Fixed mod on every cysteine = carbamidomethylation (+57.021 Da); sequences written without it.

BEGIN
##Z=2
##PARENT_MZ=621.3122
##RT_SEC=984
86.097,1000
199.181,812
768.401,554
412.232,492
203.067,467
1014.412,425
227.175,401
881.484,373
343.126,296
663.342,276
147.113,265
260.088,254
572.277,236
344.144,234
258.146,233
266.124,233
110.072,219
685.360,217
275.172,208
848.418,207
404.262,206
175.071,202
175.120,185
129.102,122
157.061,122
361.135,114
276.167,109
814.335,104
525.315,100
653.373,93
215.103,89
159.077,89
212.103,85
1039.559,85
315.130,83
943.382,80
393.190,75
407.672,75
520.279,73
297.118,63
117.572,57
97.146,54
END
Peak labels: immonium L/I at 86.097, y6 at 768.401, y3 at 412.232, b2 at 203.067, y7 at 881.484, b4-H2O at 343.126, y1 at 147.113, b3 at 260.088, y2-NH3 at 258.146, internal HQ at 266.124, immonium H at 110.072, y2 at 275.172, a2 at 175.071, y1-H2O at 129.102, b4 at 361.135, y4 at 525.315, y5 at 653.373, internal GT at 159.077, y9 at 1039.559, y9++ at 520.279
Proposed peptide: SDGTLDQIHQK
How sure: very high, 99%
Formula: C51H84N16O20
Theoretical neutral mass: 1240.6048 Da
Precursor mass error: +4.1 ppm
Share of listed intensity explained: 57%
Bonds covered: 9 of 10
Protein: Amino acid ABC transporter substrate-binding protein, PAAT family (Pden_5081, A1BC97)
Precursor neutral mass: 1240.610 Da

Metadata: organism=Paracoccus denitrificans PD1222. Conditions of this sample: strain: PD1222; material: cells; time: mid-exponential phase; extract: SDS lysate, tryptic peptides (SP3). The peptides result from digestion with trypsin. Acquisition instrument: Q Exactive.